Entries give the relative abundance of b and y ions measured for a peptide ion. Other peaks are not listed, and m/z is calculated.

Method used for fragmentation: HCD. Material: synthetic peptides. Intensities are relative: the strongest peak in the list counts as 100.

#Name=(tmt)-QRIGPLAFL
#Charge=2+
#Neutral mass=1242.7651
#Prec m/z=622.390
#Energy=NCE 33
    m/z (Th)    Abundance   assignment
--------------------------------------
     132.102            4           y1
     279.170           36           y2
     342.721            4         b4^2
     350.207            3           y3
     358.229            5           b1
     391.248            5         b5^2
     447.790           23         b6^2
     483.308           76         b7^2
     514.330            6           b2
     556.843          100         b8^2
     560.344            3           y5
     617.366            2           y6
     627.414            4           b3
     684.435            4           b4
     886.551            3           y8
     894.572            6           b6
     965.609           17           b7
    1112.678            3           b8
END

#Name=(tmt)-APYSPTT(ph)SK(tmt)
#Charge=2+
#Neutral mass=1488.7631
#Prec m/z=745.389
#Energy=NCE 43
    m/z (Th)    Abundance   assignment
--------------------------------------
     301.207          100           b1
     376.276           32           y1
     398.260            6           b2
     463.308           39           y2
     561.323           18           b3
     648.355           21           b4
     745.369            2           y4
     846.456            2           b6
END

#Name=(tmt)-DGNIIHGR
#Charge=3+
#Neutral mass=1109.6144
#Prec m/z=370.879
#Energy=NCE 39
    m/z (Th)    Abundance   assignment
--------------------------------------
     175.119           30           y1
     185.103           16         y3^2
     232.140           24           y2
     345.197           12           b1
     369.199           50           y3
     402.219           24           b2
     482.283           16           y4
     516.262          100           b3
     595.367            1           y5
     629.346           10           b4
END

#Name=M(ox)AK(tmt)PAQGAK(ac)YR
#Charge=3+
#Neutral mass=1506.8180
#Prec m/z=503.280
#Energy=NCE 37
    m/z (Th)    Abundance   assignment
--------------------------------------
     175.119           23           y1
     219.080           50           b2
     254.648            2         y3^2
     288.672           78         b3^2
     290.166            2         y4^2
     337.199            1         b4^2
     338.182           14           y2
     372.717            5         b5^2
     382.706            3         y6^2
     436.747            3         b6^2
     465.257            2         b7^2
     466.751           21         y8^2
     508.288           14           y3
     576.338           41           b3
     579.325           13           y4
     636.346           95           y5
     645.380           28         y9^2
     680.899            6        y10^2
     744.428            2           b5
     764.405           55           y6
     835.442           37           y7
     932.495          100           y8
END